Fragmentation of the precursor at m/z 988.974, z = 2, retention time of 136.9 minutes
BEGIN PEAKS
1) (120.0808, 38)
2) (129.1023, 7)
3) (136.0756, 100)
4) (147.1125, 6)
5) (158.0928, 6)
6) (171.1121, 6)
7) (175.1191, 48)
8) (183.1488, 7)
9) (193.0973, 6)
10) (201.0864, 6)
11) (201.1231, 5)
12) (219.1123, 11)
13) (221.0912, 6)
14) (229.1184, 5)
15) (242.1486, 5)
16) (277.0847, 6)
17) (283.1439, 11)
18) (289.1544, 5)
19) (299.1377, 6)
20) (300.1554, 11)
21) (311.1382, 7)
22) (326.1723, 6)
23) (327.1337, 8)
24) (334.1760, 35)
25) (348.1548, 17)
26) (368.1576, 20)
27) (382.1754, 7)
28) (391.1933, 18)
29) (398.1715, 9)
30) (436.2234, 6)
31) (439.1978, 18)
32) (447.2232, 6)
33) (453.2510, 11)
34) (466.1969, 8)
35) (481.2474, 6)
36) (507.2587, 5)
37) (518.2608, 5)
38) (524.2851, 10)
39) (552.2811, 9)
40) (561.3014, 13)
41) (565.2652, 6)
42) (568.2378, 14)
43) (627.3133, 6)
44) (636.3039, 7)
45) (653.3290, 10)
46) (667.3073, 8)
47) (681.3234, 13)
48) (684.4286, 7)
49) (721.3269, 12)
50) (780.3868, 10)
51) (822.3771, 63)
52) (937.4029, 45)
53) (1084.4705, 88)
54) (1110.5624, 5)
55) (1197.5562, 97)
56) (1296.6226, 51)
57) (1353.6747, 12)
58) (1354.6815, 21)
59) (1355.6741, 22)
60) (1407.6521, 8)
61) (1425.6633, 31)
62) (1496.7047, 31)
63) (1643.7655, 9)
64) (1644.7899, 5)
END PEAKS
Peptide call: LGYFAEVLFDTC(+57.02)GITDR
Probability correct: 99%
Could also be: -
Molecular formula: C89H133N21O28S
Intensity explained: 82%
Bond coverage: 13 of 16
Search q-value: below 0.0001
Measured neutral mass: 1975.933 Da
Ions assigned:
mz,ion
136.0756,imm(Y)
1197.5562,y(10)
1084.4705,y(9)
822.3771,y(7)
1296.6226,y(11)
175.1191,y(1)
937.4029,y(8)
120.0808,imm(F)
334.1760,b(3)
1496.7047,y(13)
1425.6633,y(12)
368.1576,int GYF
391.1933,y(3)
439.1978,int GYFA
348.1548,int FAE
561.3014,y(5)
681.3234,b(6)
721.3269,y(6)
453.2510,a(4)
219.1123,int FA
300.1554,int AEV
283.1439,int YF-CO
780.3868,b(7)
653.3290,a(6)
524.2851,a(5)
1643.7655,y(14)
552.2811,b(5)
1407.6521,y(12)-H2O
311.1382,int YF
382.1754,int YFA
447.2232,int FAEV
193.0973,int GY-CO
221.0912,int GY
171.1121,b(2)
481.2474,b(4)
201.0864,int AE
158.0928,y(1)-NH3
229.1184,int EV
201.1231,int EV-CO

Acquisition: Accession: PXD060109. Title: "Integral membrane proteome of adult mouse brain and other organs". The sample was taken from Mus musculus. Recorded for this sample: genotype: wild type; material: forebrain; extract: integral membrane fraction (carbonate-extracted); time: adult. Protein digestion was performed with trypsin.